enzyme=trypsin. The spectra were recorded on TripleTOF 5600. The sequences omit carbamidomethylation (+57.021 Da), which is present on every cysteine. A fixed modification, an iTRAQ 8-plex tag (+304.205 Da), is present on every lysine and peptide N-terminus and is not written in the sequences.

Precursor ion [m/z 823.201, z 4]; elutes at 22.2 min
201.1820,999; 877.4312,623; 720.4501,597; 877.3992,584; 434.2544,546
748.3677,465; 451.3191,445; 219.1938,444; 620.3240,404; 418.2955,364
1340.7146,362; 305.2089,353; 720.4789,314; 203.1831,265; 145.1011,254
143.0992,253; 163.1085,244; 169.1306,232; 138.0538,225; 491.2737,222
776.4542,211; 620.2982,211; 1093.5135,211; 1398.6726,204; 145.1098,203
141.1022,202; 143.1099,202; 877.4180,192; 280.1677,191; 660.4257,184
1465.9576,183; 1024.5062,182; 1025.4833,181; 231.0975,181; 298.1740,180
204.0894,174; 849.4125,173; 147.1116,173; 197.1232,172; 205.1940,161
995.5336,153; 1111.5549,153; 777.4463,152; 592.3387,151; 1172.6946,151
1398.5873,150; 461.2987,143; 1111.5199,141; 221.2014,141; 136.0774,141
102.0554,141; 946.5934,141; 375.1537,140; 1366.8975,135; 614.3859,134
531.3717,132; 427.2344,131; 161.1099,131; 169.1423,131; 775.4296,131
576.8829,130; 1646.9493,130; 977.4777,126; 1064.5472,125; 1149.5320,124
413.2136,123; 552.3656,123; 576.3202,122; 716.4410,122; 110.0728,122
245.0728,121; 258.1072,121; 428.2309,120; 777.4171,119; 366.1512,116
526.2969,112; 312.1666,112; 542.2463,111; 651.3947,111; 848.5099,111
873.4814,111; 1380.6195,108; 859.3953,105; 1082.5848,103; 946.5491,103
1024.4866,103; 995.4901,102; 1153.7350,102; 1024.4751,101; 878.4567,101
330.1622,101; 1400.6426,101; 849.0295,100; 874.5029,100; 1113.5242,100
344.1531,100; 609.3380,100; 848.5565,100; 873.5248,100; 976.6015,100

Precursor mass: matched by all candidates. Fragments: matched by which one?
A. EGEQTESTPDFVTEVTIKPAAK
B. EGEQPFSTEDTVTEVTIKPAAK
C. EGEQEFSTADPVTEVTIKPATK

C, EGEQEFSTADPVTEVTIKPATK. Number of matched b and y ions: 6 for A, 5 for B and 14 for C.

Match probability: 99%
Ion assignments: 720.4501 y4, 434.2544 b1, 748.3677 b4, 451.3191 y1, 620.3240 b3, 491.2737 b2, 1093.5135 b7-H2O, 877.4180 b5, 280.1677 internal PVT-H2O, 1465.9576 y8, 298.1740 internal PVT, 1111.5199 b7, 102.0554 imm E, 946.5934 y12²⁺, 375.1537 internal STAD, 1366.8975 y7, 576.8829 y5²⁺, 552.3656 y2, 1380.6195 b10-H2O, 859.3953 b5-H2O, 1024.4866 b6